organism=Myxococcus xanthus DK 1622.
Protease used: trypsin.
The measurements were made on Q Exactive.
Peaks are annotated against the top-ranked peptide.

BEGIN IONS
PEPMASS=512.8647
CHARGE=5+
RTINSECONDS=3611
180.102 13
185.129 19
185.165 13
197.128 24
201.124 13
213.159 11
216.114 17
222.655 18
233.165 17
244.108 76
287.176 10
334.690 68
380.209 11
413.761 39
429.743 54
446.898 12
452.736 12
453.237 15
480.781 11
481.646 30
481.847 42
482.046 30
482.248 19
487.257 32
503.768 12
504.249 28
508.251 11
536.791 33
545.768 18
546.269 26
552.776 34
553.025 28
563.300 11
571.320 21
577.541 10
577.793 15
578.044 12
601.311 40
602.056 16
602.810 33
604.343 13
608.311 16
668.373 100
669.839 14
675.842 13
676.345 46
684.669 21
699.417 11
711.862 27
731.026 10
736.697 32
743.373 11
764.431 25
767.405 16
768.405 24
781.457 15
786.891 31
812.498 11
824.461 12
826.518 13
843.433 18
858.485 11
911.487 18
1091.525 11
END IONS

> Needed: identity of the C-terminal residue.
Arginine, i.e. R.

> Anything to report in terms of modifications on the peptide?
No reportable modification.

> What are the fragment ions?
222.655 is y3²⁺; 287.176 is y4²⁺; 380.209 is y6²⁺; 429.743 is y7²⁺; 446.898 is y11³⁺; 481.646 is y21⁵⁺; 481.847 is y21⁵⁺+i; 482.046 is y21⁵⁺+2i; 482.248 is y21⁵⁺+3i; 487.257 is y8²⁺; 536.791 is y9²⁺; 601.311 is y10²⁺; 602.810 is b12-H2O²⁺; 608.311 is y15³⁺; 669.839 is y11²⁺; 684.669 is y17³⁺; 736.697 is y19³⁺; 743.373 is y12²⁺; 786.891 is y13²⁺; 843.433 is y14²⁺; 858.485 is y7

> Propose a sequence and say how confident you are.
{"GVPVGVNDHLSFHEVDVGEELRR": 0.99}